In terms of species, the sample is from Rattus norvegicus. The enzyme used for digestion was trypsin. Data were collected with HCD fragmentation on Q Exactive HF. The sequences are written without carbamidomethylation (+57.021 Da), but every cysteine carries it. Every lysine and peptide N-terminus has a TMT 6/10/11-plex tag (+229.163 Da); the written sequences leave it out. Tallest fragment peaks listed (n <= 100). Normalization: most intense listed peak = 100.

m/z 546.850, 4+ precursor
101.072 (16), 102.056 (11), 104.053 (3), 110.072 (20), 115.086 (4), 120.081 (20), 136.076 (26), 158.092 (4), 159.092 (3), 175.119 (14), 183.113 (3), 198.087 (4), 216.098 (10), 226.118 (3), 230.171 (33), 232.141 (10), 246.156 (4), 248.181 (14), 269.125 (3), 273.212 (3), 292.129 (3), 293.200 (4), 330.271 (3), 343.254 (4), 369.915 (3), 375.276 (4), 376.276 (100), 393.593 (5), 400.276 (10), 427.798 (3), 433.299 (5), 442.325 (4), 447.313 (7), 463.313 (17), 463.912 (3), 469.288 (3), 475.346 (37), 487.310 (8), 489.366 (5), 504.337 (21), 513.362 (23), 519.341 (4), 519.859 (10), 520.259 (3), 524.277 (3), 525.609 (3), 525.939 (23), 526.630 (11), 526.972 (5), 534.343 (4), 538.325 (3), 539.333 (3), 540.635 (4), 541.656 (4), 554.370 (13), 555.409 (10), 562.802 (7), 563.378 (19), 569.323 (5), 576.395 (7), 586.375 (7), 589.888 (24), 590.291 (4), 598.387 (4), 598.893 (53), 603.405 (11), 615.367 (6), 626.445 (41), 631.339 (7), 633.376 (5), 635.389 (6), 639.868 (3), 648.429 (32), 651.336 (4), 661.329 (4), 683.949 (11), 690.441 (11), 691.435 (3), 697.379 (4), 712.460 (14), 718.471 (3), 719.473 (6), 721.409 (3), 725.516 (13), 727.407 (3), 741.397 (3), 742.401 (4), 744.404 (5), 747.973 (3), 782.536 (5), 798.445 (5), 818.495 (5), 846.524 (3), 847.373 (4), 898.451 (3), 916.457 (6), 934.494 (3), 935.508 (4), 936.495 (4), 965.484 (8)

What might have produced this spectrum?
* KPAVALSAVAGASQVK [0.99]

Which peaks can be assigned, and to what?
376.276 (y1) | 598.893 (b8++) | 475.346 (y2) | 230.171 (tag ion) | 648.429 (b9++) | 589.888 (b8-H2O++) | 563.378 (b7++) | 463.313 (b5++) | 101.072 (Imm-Q) | 712.460 (b11++) | 554.370 (b7-H2O++) | 683.949 (b10++) | 603.405 (y3) | 690.441 (y4) | 216.098 (internal GAS) | 519.859 (b6++) | 586.375 (y3-NH3) | 818.495 (y6) | 198.087 (internal GAS-H2O) | 427.798 (b4++) | 846.524 (b14-H2O++) | 747.973 (b12++)

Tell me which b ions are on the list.
b4, b5, b6, b7, b8, b9, b10, b11 and b12.

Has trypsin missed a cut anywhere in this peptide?
Missed cleavages: none.